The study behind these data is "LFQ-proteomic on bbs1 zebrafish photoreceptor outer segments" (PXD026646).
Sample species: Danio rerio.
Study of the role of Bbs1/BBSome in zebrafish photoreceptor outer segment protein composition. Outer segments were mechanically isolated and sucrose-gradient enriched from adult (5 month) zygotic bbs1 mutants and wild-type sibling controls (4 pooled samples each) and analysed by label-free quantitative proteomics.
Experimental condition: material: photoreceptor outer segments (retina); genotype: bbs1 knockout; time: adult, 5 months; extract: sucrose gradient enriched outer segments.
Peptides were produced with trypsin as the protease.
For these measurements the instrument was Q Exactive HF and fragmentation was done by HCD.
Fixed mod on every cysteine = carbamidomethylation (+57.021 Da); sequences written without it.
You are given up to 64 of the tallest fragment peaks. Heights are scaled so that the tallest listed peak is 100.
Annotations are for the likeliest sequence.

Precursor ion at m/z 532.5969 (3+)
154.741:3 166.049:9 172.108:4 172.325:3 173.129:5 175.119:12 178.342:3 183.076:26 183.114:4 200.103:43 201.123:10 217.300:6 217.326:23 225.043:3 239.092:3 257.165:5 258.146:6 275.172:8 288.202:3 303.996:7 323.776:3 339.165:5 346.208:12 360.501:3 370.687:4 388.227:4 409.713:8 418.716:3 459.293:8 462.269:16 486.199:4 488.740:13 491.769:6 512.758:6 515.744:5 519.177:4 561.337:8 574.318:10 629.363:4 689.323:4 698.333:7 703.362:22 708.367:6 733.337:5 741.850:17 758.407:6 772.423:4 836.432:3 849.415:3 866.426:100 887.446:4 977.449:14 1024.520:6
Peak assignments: 741.850 (y12++); 175.119 (y1); 201.123 (b2); 698.333 (y11++); 1024.520 (y8); 512.758 (y8++); 758.407 (y6); 733.337 (y12-NH3++); 173.129 (a2); 257.165 (y2-NH3); 183.114 (b2-H2O); 887.446 (y7); 388.227 (y3); 689.323 (y11-H2O++); 629.363 (y5)
Ranking:
1. ISENQHEELQNVR (0.99)
Formula: C65H106N22O25
Calculated mass: 1594.7699 Da
Precursor mass error: -0.7 ppm
Share of listed intensity explained: 19%
Bond coverage: 8 of 12
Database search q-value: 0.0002
Protein: Atlastin-1 (atl1, E9QGX9)
Residues: 243-255
Observed mass: 1594.769 Da
Order not shown by the fragments: E3-Q5, L9-Q10, N11-V12
Likely co-fragmented peptide: AQYEDIAQK/2 at m/z 533.26, with 200.103 (b2); 275.172 (y2); 346.208 (y3); 459.293 (y4); 574.318 (y5); 703.362 (y6); 866.426 (y7)